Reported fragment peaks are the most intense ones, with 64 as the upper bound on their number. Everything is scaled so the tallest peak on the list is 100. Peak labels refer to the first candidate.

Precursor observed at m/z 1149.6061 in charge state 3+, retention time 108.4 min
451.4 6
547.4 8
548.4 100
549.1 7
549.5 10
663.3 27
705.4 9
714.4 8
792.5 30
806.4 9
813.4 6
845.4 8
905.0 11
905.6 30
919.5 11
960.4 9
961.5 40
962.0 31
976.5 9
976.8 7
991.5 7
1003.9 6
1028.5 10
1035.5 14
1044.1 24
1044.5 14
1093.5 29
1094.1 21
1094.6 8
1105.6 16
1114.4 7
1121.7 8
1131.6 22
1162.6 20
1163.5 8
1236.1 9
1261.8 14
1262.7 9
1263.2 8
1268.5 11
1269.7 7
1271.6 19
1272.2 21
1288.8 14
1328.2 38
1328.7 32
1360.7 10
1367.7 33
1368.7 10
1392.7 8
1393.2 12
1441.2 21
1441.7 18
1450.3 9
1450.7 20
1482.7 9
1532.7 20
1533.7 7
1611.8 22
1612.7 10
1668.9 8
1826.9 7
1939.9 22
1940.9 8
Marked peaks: 548.4 is y2, 961.5 is b16-18^2, 1328.2 is b23^2, 1367.7 is b10, 792.5 is y4, 905.6 is y5, 1093.5 is b18^2, 663.3 is y3, 1044.1 is b17^2, 1939.9 is b16, 1611.8 is b12, 1441.2 is b25-18^2, 1162.6 is y8, 1450.7 is b25^2, 1271.6 is b22^2, 1105.6 is y7, 1261.8 is y9, 1393.2 is b24^2, 1268.5 is b9, 905.0 is b15-18^2, 919.5 is b6, 1612.7 is b12+i, 1360.7 is y10, 1368.7 is b10+i, 806.4 is b5, 976.5 is y6, 705.4 is b4, 1482.7 is b11, 1236.1 is b21^2, 1262.7 is y9+i, 1668.9 is b13, 1940.9 is b16+i, 1163.5 is y8+i, 1121.7 is b8, 1269.7 is b9+i, 1826.9 is b15, 451.4 is y1
Putative IDs:
#1 (+304.21)-TDALTLDSFVDEGGTLFVVGEAIEDPK(+304.21) (99%)
PTMs: a TMTpro tag on the N-terminus and a TMTpro tag on K27
Calculated mass: 3445.8001 Da
Error: -1.1 ppm
Cleavages seen: 21 of 26
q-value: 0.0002
Order not fixed by the main ion series: T1-L4, D7-S8, G14-T15

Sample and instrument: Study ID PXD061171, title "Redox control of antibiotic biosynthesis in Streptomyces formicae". Species sampled: Streptomyces formicae. Sample details: material: whole-cell biomass; medium: SFM agar; time: 5 days growth. Peptides were generated by digestion with trypsin. MS2 spectra: CID, acquired on Orbitrap Eclipse. Expect fragment mass errors of up to 0.5 m/z.